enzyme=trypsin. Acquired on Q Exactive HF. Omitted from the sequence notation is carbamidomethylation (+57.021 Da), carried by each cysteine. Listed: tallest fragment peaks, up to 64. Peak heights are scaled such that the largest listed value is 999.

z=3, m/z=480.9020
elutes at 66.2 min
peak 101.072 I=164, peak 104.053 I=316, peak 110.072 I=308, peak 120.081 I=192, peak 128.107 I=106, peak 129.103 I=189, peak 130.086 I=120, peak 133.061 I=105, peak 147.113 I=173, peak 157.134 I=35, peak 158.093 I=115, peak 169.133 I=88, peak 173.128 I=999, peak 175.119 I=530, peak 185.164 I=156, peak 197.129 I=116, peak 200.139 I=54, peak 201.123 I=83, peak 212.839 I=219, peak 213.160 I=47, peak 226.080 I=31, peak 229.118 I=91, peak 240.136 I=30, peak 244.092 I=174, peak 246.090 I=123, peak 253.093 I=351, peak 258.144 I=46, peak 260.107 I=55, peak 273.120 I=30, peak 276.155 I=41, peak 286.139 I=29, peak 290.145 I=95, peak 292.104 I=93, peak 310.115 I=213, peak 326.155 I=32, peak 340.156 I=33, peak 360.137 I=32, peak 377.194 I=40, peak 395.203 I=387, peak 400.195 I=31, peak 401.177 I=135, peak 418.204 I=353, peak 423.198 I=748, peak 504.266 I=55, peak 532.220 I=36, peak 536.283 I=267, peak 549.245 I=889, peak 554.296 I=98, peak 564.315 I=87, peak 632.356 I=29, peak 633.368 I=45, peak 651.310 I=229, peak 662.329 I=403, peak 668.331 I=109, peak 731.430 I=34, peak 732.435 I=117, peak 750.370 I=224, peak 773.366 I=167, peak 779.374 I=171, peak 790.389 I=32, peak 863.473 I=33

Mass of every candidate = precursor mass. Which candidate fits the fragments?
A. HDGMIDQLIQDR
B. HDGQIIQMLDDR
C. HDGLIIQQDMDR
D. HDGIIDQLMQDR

Answer D: HDGIIDQLMQDR.

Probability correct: 99%
Ions assigned: {"101.072": "imm(Q)", "104.053": "imm(M)", "110.072": "imm(H)", "158.093": "y1-NH3", "175.119": "y1", "201.123": "internal ID-CO", "229.118": "internal ID", "244.092": "internal DQ", "253.093": "b2", "260.107": "internal MQ", "273.120": "y2-NH3", "286.139": "internal DGI", "290.145": "y2", "292.104": "b3-H2O", "310.115": "b3", "326.155": "b6++", "395.203": "a4", "400.195": "y3-H2O", "401.177": "y3-NH3", "418.204": "y3", "423.198": "b4", "532.220": "y4-NH3", "536.283": "b5", "549.245": "y4", "651.310": "b6", "662.329": "y5", "773.366": "y6-NH3", "779.374": "b7", "790.389": "y6"}